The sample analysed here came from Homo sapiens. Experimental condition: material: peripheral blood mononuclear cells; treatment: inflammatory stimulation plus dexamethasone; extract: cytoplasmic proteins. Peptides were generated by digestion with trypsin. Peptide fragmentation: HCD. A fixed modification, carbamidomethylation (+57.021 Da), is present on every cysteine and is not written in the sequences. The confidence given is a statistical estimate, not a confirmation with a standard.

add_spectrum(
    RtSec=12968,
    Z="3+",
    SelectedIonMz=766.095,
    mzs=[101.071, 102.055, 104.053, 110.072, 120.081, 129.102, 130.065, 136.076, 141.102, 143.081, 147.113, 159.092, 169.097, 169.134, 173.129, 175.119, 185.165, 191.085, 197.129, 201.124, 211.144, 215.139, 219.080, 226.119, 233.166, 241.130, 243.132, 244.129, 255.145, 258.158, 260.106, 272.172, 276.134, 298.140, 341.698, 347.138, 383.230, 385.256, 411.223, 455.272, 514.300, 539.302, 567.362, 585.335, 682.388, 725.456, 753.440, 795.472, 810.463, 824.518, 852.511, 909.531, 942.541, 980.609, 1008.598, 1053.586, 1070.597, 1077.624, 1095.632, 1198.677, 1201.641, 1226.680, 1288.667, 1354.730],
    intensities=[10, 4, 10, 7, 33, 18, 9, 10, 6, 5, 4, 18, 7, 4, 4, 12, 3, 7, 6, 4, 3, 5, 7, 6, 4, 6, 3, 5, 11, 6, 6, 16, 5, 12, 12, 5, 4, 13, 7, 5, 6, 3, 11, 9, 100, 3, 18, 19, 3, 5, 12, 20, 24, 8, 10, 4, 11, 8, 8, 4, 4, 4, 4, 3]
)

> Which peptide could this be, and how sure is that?
TRPVLWVGVSMQFIPAEIPR, very strong

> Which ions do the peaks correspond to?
{"y6": 682.388, "immonium F": 120.081, "y8": 942.541, "b8": 909.531, "y7": 795.472, "immonium W": 159.092, "b6": 753.440, "y2": 272.172, "y3": 385.256, "internal PAE": 298.140, "y1": 175.119, "y6 2+": 341.698, "b7": 852.511, "b5": 567.362, "y9": 1070.597, "y2-NH3": 255.145, "immonium Q": 101.071, "b9": 1008.598, "immonium M": 104.053, "y5": 585.335, "b10": 1095.632, "b10-H2O": 1077.624, "a9": 980.609, "internal PA": 169.097, "internal IPAE": 411.223, "internal SM": 219.080, "internal SM-CO": 191.085, "b2": 258.158, "internal PV": 197.129, "internal GVS-H2O": 226.119, "internal PA-CO": 141.102, "b2-NH3": 241.130, "internal MQ": 260.106, "y4": 514.300, "internal QF": 276.134, "internal SMQ": 347.138, "a7": 824.518, "internal GVS": 244.129, "b8 2+": 455.272, "internal EI-CO": 215.139, "a11": 1198.677, "y10": 1201.641, "internal PV-CO": 169.134, "b11": 1226.680, "immonium E": 102.055, "y11": 1288.667, "b12": 1354.730, "internal EI": 243.132, "internal IP": 211.144}

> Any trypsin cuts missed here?
It has none.